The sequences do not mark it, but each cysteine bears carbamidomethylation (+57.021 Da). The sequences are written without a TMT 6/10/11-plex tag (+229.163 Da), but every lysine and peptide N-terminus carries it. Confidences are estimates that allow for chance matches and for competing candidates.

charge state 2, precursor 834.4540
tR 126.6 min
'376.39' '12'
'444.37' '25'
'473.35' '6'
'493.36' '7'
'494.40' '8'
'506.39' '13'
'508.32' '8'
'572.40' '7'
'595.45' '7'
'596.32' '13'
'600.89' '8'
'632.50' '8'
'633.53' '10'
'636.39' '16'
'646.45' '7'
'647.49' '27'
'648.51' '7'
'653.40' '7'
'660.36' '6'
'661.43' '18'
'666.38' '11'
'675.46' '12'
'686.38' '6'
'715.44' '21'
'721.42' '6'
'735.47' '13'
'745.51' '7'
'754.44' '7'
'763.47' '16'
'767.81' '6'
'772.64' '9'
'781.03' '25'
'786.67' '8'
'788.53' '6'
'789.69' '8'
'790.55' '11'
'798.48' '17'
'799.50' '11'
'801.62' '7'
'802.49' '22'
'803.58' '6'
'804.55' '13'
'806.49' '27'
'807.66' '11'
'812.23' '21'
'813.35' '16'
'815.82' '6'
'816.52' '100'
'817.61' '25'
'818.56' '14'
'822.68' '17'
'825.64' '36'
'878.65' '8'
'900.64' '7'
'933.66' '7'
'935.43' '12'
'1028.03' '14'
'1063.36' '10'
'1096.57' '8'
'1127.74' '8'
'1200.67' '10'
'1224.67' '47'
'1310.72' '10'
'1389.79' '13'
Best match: QTLYTCLDVGLR - good
PTMs: only the fixed ones | Theoretical neutral mass: 1666.8915 Da | Precursor error: +1.1 ppm | Intensity explained: 17% | Protein match: Valine--tRNA ligase (Vars1, Q9Z1Q9) | Position in protein: 1046-1057 | Protein's organism: Mus musculus | Observed mass: 1666.893 Da | Order not shown by the fragments: T2-L3, T5-D8, V9-R12
Annotated peaks: 444.37 [y4]; 572.40 [b3]; 735.47 [b4]; 825.64 [prec-H2O++]; 933.66 [y8]; 1096.57 [y9]; 1224.67 [b8]; 1310.72 [y11]

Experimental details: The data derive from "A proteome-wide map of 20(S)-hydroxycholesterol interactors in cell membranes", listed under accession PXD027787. The material is from Mus musculus. Biotinylated probe pulldowns from NIH3T3 cell lysates; on-bead reduction, alkylation and trypsin digestion; C18 stage-tip desalting; TMT6/TMT10 labelling or label-free; Orbitrap Eclipse with real-time search and Q Exactive HF. The digesting enzyme was trypsin. Fragmentation | CID. Fragments were measured at unit resolution, so match them within 0.5 m/z.